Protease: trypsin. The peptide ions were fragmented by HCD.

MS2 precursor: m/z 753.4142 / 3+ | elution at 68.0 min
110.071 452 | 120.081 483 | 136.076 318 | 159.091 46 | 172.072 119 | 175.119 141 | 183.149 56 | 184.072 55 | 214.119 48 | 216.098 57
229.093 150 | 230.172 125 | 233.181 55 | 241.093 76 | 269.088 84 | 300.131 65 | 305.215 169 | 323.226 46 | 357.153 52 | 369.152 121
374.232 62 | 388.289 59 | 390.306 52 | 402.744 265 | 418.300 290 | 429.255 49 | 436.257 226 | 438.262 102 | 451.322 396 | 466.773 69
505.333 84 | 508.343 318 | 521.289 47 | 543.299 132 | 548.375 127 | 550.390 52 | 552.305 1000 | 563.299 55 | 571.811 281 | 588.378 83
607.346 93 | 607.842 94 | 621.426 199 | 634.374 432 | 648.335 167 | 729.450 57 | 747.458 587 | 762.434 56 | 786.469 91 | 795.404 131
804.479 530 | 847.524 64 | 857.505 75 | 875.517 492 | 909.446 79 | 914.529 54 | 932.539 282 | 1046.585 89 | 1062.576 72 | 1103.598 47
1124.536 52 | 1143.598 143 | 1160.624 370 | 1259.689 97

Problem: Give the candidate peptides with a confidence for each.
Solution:
  (tmtpro)-MPDFNSQAQSNLLGK(tmtpro) - highly likely

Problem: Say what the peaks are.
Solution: y1 (451.32), y2 (508.34), y3 (621.43), b1 (436.26), b3 (648.34), b4 (795.40), b5 (909.45), b7 (1124.54), Imm-F (120.08), cleaved tag (305.22)

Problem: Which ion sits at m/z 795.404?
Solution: The peak at m/z 795.404 comes from b4, that is, the first 4 residues (MPDF), charge 1+.

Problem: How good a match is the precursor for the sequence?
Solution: The expected m/z is 753.4080, making the error +8.2 ppm.